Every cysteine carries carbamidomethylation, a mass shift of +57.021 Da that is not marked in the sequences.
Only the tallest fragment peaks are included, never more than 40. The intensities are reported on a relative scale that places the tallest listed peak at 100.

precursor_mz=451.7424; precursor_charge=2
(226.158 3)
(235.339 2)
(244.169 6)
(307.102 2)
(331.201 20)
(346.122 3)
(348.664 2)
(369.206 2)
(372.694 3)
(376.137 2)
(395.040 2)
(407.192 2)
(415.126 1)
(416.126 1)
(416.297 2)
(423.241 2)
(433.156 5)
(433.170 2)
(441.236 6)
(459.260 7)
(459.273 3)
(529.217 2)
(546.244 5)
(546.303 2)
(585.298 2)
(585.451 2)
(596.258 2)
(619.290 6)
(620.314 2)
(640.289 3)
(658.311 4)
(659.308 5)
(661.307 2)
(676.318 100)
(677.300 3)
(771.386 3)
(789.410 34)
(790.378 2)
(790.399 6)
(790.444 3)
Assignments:
* 244.169 = y2
* 331.201 = y3
* 459.260 = y4
* 619.290 = y5
* 676.318 = y6
* 789.410 = y7
* 659.308 = b6
* 226.158 = y2-H2O
* 658.311 = y6-H2O
* 771.386 = y7-H2O
* 346.122 = GCQ internal
* 433.156 = GCQS internal
Rank 1: IIGCQSPK (confidence 0.99)
PTMs: only the fixed ones
Chemical formula: C38H67N11O12S
Calculated mass: 901.4691 Da
Intensity explained: 74%
Bond coverage: 6 of 7
Precursor neutral mass: 901.470 Da
Stretches of unproven order: P7-K8

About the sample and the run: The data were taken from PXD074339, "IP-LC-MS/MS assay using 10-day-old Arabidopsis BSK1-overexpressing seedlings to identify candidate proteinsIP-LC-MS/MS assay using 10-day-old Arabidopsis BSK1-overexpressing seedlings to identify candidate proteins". The sample was sourced from Arabidopsis thaliana. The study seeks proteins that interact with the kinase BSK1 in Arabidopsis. Sample conditions: material: seedlings; time: 10 days; extract: anti-GFP immunoprecipitation. The peptides come from proteins digested with trypsin. Spectra were acquired by CID fragmentation; the instrument was timsTOF Pro.